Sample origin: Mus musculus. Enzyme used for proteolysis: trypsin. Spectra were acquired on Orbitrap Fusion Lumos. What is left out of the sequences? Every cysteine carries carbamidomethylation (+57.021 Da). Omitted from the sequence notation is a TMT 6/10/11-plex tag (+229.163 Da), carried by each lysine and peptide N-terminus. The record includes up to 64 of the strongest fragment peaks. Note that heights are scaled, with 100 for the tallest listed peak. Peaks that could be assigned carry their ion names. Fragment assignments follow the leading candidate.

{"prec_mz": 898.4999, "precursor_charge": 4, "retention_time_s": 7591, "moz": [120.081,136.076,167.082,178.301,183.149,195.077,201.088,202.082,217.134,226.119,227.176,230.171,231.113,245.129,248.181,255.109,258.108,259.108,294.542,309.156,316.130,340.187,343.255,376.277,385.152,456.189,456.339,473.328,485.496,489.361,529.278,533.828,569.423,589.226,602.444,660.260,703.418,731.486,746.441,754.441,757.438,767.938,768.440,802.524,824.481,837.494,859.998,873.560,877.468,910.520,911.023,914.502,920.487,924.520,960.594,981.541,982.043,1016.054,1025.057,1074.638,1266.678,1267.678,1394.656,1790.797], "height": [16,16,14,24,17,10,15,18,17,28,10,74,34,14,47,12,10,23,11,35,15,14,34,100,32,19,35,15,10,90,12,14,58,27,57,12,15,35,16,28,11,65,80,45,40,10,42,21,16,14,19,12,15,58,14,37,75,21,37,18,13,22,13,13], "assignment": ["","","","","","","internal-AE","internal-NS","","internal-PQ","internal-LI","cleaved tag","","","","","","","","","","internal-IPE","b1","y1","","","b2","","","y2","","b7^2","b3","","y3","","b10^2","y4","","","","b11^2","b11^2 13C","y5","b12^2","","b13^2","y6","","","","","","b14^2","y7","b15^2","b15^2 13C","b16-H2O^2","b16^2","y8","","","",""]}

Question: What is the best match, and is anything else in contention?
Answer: {"LLIPERDPLEEIAENSPQTAANSAAELLK": "99%"}

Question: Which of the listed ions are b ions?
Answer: b1, b2, b3, b7, b10, b11, b12, b13, b14, b15 and b16.